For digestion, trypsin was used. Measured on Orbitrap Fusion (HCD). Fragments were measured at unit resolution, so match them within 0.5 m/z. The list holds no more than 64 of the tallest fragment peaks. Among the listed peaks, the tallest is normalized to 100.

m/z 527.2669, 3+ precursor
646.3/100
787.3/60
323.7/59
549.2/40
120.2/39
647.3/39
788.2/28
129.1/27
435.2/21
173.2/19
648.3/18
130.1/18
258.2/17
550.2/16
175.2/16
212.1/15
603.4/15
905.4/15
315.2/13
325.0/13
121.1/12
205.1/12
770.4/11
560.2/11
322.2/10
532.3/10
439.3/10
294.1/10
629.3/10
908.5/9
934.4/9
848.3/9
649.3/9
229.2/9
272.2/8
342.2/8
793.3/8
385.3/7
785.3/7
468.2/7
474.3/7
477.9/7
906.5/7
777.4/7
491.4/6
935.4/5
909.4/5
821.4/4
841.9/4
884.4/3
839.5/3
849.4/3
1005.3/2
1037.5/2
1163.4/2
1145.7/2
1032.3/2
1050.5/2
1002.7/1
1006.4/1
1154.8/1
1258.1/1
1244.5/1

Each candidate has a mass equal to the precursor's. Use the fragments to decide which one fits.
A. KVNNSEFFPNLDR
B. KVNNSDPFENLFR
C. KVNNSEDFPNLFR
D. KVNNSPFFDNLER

C, peptide KVNNSEDFPNLFR.

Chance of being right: 0.99
Marked peaks: F immonium 120.2 | y1 175.2 | b5^2+ 272.2 | y2 322.2 | y5^2+ 323.7 | b3 342.2 | b7-18^2+ 385.3 | y3 435.2 | b4-17 439.3 | y4-17 532.3 | y4 549.2 | y4 M+1 550.2 | y5-17 629.3 | y5 646.3 | y5 M+1 647.3 | b7 787.3 | b7 M+1 788.2 | y6 793.3 | y7 908.5 | y7 M+1 909.4 | b8 934.4 | b8 M+1 935.4 | y8 1037.5